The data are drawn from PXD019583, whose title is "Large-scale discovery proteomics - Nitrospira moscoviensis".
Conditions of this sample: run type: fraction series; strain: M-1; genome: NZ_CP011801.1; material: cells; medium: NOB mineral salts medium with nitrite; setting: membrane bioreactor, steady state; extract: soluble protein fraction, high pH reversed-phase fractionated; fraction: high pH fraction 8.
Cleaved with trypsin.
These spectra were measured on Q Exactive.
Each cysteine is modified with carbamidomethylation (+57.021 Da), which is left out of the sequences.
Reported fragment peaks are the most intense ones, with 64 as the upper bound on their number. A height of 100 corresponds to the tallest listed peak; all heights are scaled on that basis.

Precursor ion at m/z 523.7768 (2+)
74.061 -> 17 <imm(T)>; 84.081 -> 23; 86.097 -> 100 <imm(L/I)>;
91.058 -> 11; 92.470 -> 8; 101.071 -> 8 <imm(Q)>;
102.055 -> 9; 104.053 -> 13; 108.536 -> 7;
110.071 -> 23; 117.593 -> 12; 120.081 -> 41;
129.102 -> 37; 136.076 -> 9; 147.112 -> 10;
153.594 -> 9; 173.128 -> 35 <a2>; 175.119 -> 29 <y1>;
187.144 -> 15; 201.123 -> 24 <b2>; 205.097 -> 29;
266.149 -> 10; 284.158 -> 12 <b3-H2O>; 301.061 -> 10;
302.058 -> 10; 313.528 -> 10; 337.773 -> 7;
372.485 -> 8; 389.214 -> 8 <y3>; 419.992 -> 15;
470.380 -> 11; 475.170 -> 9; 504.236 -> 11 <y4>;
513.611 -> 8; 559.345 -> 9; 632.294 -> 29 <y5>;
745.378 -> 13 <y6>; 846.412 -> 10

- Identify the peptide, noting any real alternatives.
  LSTLQDVDR
Match confidence: 0.99

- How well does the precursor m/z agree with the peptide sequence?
  The calculated m/z is 523.7775, so the error is -1.3 ppm.

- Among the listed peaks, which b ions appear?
  b2.

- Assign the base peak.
  Assignment for m/z 86.097: imm(L/I), i.e. the immonium ion of leucine or isoleucine.

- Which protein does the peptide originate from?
  Multidrug resistance ABC transporter ATP-binding and permease (NITMOv2_2407, A0A0K2GDZ0), residues 531 to 539.